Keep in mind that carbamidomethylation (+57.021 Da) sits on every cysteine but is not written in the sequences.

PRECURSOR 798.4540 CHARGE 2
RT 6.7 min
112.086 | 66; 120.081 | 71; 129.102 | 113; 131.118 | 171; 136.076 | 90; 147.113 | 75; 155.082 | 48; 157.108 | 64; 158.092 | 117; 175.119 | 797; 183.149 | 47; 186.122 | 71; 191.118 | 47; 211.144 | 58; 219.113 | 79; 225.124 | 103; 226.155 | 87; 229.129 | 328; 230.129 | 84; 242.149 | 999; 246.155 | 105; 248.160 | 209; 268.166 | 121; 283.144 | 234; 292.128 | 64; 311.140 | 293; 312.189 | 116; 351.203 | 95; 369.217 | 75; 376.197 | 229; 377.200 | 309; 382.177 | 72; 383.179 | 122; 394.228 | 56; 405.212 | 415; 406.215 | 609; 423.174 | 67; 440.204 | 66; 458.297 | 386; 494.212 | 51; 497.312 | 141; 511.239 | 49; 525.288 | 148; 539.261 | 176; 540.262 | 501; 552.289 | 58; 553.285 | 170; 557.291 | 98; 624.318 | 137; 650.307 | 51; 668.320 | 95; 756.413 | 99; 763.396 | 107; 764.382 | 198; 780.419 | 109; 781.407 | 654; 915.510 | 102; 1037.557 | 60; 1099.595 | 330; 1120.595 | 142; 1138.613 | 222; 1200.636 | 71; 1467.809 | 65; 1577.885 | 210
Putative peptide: KPGLTPSPSATTPLTK (prob. 99%)
PTMs: none | Calculated mass: 1594.8930 Da | Bond coverage: 9 of 15 | Order not shown by the fragments: G3-L4, P6-S7, P8-T11, P13-L14
Marked peaks: y1-H2O = 129.102 | y1 = 147.113 | b2 = 226.155 | y2 = 248.160 | y4 = 458.297 | b5 = 497.312 | y9 = 915.510 | b11 = 1037.557 | y11 = 1099.595 | b12-H2O = 1120.595 | b12 = 1138.613 | y12 = 1200.636 | y15 = 1467.809

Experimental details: Digestion: trypsin. The mass spectrometer used for acquisition was Orbitrap Fusion Lumos.